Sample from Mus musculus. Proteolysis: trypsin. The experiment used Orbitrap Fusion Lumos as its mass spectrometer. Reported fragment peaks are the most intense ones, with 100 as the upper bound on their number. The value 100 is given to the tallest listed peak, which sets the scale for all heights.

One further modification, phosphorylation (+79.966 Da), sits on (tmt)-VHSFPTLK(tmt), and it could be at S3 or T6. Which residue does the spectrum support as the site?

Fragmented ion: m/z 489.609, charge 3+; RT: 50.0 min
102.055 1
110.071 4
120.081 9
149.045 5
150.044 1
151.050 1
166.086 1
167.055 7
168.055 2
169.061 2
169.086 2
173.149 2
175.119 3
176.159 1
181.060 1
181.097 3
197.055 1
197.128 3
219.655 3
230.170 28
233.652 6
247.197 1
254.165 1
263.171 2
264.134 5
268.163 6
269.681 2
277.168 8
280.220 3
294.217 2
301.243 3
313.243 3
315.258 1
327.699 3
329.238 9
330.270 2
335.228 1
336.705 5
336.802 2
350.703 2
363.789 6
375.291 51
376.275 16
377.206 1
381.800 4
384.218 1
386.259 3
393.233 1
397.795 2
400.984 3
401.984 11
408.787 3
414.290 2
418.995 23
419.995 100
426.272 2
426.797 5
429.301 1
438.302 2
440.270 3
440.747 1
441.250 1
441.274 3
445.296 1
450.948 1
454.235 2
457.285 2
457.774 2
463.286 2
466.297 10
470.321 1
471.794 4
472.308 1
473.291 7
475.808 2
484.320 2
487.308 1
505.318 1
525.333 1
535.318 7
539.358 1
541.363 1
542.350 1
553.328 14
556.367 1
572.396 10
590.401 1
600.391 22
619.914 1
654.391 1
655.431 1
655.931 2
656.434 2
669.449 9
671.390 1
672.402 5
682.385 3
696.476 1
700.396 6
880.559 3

It is T6, and not S3, that fits b3++ at 277.168, b3 at 553.328 and b4 at 700.396. The peptide is (tmt)-VHSFPT(ph)LK(tmt); the site is T6.

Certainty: 99%
Fragment ions: 230.170 cleaved tag | 376.275 y1 | 553.328 b3 | 466.297 b2 | 572.396 y3-H3PO4 | 669.449 y4-H3PO4 | 120.081 immonium F | 329.238 b1 | 277.168 b3++ | 535.318 b3-H2O | 233.652 b2++ | 268.163 b3-H2O++ | 700.396 b4 | 672.402 a4 | 110.071 immonium H | 682.385 b4-H2O | 301.243 a1 | 350.703 b4++ | 438.302 a2 | 384.218 y4++ | 335.228 y4-H3PO4++ | 441.250 b6-H3PO4++ M+1 | 440.747 b6-H3PO4++ | 525.333 a3